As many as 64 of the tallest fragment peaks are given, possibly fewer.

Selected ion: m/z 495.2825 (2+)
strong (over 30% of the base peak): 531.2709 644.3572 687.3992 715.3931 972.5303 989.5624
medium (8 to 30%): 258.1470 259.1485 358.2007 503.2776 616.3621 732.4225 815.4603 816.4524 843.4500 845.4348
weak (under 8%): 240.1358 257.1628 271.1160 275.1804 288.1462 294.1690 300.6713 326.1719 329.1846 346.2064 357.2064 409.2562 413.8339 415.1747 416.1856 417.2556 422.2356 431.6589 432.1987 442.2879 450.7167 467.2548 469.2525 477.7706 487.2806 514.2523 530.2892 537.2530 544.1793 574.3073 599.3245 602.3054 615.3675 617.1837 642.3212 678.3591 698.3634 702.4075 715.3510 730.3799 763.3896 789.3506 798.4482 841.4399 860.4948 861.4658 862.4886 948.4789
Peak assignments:
346.2064  y3 +AQK
702.4075  y7
288.1462  b2 +MR
432.1987  b4 +SG
531.2709  b5 +V
644.3572  b6 +I
715.3931  b7 +A
358.2007  b7++
843.4500  b8 +Q
422.2356  b8++
257.1628  y2-H2O
258.1470  y2-NH3
329.1846  y3-NH3
415.1747  b4-NH3
514.2523  b5-NH3
698.3634  b7-NH3
503.2776  a5
616.3621  a6
687.3992  a7
815.4603  a8
989.5624  precursor
Leading candidate: MRSGVIAQK
Certainty: 99%
Mass error: +1.7 ppm; Backbone bonds with an ion: 6 of 8; Species: Brucella abortus; Precursor neutral mass: 988.550 Da

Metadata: The biological material was derived from Brucella abortus. Experimental condition: material: cell lysate; extract: Strep-tag affinity pull-down of MpcA (MagStrep XT beads). Enzymatic digestion was performed using trypsin. Tandem mass spectra were obtained on timsTOF Pro.